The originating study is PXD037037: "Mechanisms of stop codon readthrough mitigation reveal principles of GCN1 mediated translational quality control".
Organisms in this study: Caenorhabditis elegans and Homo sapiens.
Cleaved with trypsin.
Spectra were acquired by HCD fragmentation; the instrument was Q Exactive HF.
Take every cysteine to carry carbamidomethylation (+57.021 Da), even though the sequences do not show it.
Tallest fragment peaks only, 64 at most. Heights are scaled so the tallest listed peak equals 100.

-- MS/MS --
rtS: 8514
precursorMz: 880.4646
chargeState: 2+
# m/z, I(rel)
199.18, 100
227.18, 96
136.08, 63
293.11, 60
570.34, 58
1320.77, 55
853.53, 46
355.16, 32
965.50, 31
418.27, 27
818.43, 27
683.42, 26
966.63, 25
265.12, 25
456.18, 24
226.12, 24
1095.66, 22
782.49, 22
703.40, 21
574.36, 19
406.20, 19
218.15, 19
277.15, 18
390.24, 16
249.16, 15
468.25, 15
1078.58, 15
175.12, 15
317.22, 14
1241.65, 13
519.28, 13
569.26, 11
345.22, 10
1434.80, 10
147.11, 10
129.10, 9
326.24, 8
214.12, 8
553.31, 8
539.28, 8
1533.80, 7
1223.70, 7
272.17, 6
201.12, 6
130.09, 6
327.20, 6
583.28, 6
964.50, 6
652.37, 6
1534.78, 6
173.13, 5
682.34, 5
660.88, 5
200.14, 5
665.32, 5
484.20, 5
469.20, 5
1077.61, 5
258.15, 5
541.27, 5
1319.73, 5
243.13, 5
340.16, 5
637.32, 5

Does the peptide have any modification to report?
Reportable modification: yes; deamidation on N8.

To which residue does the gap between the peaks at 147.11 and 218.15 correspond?
The interval measures 71.04 and matches alanine (A), residue mass 71.04.

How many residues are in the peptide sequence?
Residues: 15.

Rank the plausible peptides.
LIYEYLFN(deam)EGVTVAK
Assignment confidence: 99%

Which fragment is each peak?
147.11 = y1 | 218.15 = y2 | 317.22 = y3 | 418.27 = y4 | 574.36 = y6 | 703.40 = y7 | 818.43 = y8 | 965.50 = y9 | 1078.58 = y10 | 1241.65 = y11 | 227.18 = b2 | 390.24 = b3 | 519.28 = b4 | 682.34 = b5 | 129.10 = y1-H2O | 130.09 = y1-NH3 | 200.14 = y2-H2O | 201.12 = y2-NH3 | 199.18 = a2 | 249.16 = int. IY-CO | 258.15 = int. GVT | 265.12 = int. YE-CO | 277.15 = int. IY | 293.11 = int. YE | 406.20 = int. IYE | 456.18 = int. YEY | 569.26 = int. IYEY | 136.08 = imm Y

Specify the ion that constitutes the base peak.
Assignment for m/z 199.18: a2, i.e. the first 2 residues (LI), charge 1+, minus CO.